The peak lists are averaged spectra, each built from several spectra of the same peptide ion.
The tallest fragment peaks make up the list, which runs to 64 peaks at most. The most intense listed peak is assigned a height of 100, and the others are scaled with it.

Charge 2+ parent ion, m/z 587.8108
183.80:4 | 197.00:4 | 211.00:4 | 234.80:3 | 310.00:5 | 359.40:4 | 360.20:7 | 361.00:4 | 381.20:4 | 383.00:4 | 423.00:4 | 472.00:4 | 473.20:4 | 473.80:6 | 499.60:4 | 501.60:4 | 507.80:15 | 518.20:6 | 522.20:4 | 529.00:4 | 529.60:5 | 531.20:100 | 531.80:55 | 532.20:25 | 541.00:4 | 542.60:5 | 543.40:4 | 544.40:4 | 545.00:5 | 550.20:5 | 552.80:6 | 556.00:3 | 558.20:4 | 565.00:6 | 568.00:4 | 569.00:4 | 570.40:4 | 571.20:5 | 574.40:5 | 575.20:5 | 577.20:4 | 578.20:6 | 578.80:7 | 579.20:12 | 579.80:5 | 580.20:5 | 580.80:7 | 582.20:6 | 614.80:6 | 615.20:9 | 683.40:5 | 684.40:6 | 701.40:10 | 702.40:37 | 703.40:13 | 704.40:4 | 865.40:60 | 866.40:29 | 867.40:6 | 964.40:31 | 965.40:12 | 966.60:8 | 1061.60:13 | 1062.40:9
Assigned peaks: 211.00: b2, 381.20: y3, 473.20: b4, 531.20: y9++, 544.40: y4, 615.20: y5, 684.40: y6-H2O, 702.40: y6, 703.40: y6 isotope, 865.40: y7, 866.40: y7 isotope, 964.40: y8, 965.40: y8 isotope, 1061.60: y9, 1062.40: y9 isotope
Candidates, best first:
- IPVYSAYSFK: 99%
Modifications: none
Elemental formula: C58H83N11O15
Calculated mass: 1173.6070 Da
Explained intensity: 51%
Bonds covered: 7 of 9
Residues whose order the peaks leave open: S8-K10

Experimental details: Sample origin: Danio rerio. The method of fragmentation was CID. MS2 resolution: low (0.5 m/z tolerance).